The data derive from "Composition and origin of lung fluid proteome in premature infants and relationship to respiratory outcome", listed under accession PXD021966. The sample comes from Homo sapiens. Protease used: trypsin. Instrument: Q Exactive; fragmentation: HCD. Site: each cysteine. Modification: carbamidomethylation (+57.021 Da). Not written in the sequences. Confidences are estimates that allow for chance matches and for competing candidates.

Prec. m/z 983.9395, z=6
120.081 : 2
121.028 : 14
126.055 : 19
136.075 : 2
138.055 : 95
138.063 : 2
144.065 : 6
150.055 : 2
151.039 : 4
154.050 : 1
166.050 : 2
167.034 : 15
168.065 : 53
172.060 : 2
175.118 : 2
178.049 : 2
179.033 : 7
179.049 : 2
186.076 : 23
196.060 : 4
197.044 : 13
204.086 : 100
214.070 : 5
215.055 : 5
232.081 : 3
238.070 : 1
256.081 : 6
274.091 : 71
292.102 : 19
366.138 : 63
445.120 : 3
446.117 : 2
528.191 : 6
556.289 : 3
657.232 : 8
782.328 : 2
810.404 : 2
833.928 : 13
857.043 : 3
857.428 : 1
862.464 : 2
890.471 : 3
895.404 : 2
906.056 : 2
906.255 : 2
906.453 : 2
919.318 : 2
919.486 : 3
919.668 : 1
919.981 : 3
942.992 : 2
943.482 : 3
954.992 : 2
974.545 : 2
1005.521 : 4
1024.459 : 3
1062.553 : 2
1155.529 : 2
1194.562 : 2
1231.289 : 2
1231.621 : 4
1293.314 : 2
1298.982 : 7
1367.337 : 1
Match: unknown